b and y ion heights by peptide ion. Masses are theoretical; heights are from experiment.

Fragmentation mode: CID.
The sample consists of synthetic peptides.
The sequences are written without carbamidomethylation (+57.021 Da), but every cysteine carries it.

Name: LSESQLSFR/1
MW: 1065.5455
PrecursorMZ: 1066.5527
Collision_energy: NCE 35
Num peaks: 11
330.166 1 b3+
409.219 3 y3+
417.198 3 b4+
522.303 2 y4+
545.257 5 b5+
650.362 2 y5+
658.341 4 b6+
737.394 100 y6+
866.437 6 y7+
892.441 3 b8+
953.469 5 y8+

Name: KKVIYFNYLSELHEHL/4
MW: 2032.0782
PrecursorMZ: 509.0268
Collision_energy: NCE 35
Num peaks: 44
268.135 4 y4++
269.161 2 y2+
316.710 4 b5++
324.677 20 y5++
326.507 2 y8+++
356.266 2 b3+
380.861 9 y9+++
389.198 3 y6++
390.244 13 b6++
398.203 5 y3+
419.573 8 b10+++
432.714 35 y7++
447.266 10 b7++
462.587 10 b11+++
467.898 23 y11+++
469.350 8 b4+
489.256 59 y8++
500.282 60 b12+++
522.253 6 y12+++
528.797 9 b8++
535.262 12 y4+
545.968 4 b13+++
559.947 3 y13+++
570.788 48 y9++
585.340 7 b9++
588.982 2 b14+++
627.809 100 y10++
628.856 30 b10++
632.413 14 b5+
634.668 17 b15+++
635.668 31 y15+++
648.346 8 y5+
693.377 20 b11++
701.344 42 y11++
749.919 1 b12++
777.389 4 y6+
779.481 7 b6+
782.875 8 y12++
818.448 1 b13++
839.417 1 y13++
864.421 17 y7+
888.951 5 y14++
893.524 3 b7+
977.505 5 y8+

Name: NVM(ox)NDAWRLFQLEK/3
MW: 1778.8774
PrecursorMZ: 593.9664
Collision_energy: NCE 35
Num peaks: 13
214.119 3 b2+
361.154 1 b3+
467.279 2 y7++
502.224 2 b8++
517.298 2 y4+
558.766 1 b9++
560.319 2 y8++
653.351 2 y10++
710.373 16 y11++
752.872 1 b12++
777.451 3 y6+
783.890 100 y12++
833.424 3 y13++

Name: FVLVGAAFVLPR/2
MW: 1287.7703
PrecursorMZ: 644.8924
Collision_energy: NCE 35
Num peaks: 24
247.144 19 b2+
272.172 46 y2+
360.228 33 b3+
385.256 77 y3+
387.237 6 y7++
459.297 36 b4+
465.282 4 y9++
484.324 31 y4+
516.318 14 b5+
521.824 56 y10++
571.358 17 y11++
587.355 26 b6+
631.393 55 y5+
658.392 19 b7+
702.430 32 y6+
773.467 17 y7+
805.461 31 b8+
830.488 100 y8+
904.529 69 b9+
929.557 29 y9+
1017.613 71 b10+
1042.641 26 y10+
1114.666 7 b11+
1141.709 2 y11+

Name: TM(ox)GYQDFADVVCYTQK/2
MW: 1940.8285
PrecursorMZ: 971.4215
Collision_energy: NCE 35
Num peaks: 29
376.219 15 y3+
469.175 19 b4+
506.742 2 y8++
539.282 23 y4+
542.261 4 y9++
597.234 10 b5+
615.795 4 y10++
673.308 10 y11++
699.313 100 y5+
712.261 21 b6+
737.338 4 y12++
798.381 69 y6+
818.869 2 y13++
847.380 6 y14++
859.329 15 b7+
897.450 48 y7+
930.366 40 b8+
1012.477 54 y8+
1045.393 25 b9+
1083.514 56 y9+
1144.462 21 b10+
1230.582 29 y10+
1243.530 44 b11+
1345.609 31 y11+
1403.561 8 b12+
1473.668 21 y12+
1566.624 6 b13+
1667.672 2 b14+
1693.753 12 y14+

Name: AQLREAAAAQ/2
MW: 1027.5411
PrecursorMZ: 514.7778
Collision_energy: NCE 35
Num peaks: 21
147.076 8 y1+
200.103 4 b2+
218.114 23 y2+
289.151 12 y3+
313.187 1 b3+
360.188 7 y4+
370.706 2 b7++
406.225 12 b8++
415.230 2 y8++
431.225 2 y5+
441.743 32 b9++
469.288 7 b4+
479.259 3 y9++
560.267 2 y6+
598.331 4 b5+
669.368 14 b6+
716.369 5 y7+
740.405 39 b7+
811.442 64 b8+
829.453 6 y8+
882.479 100 b9+